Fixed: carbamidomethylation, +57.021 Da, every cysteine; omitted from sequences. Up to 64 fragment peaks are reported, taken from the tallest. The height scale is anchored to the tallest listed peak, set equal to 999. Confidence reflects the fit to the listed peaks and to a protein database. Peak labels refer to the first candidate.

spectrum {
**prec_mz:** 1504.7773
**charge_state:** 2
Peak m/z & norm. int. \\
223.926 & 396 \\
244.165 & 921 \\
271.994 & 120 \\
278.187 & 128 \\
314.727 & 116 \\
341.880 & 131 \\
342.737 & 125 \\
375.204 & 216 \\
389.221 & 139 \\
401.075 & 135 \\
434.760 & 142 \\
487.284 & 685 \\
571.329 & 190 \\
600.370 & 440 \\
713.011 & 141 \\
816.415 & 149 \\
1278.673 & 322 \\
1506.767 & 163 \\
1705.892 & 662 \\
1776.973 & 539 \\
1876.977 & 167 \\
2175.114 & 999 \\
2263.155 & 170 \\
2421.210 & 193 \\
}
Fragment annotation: 244.17: y2, 375.20: GFAV internal, 389.22: b4, 487.28: y5, 571.33: b6-H2O, 600.37: y6, 816.42: b9-H2O, 1705.89: y16, 2175.11: y21
Leading candidate: IGFAVTGTSPSDVASLIDSNTEFVIGSVPK, 60%
Measured neutral mass: 3007.540 Da

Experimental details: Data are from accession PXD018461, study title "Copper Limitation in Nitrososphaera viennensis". Sampled organism(s): Nitrososphaera viennensis EN76. Recorded for this sample: strain: EN76; material: cells; treatment: copper limitation (TETA chelator); time: 13 days; extract: TRIzol protein extract. Protease used: trypsin. The data come from Q Exactive Plus. Peaks come from MaxQuant's processed lists, in which most multiply charged fragments are given as 1+.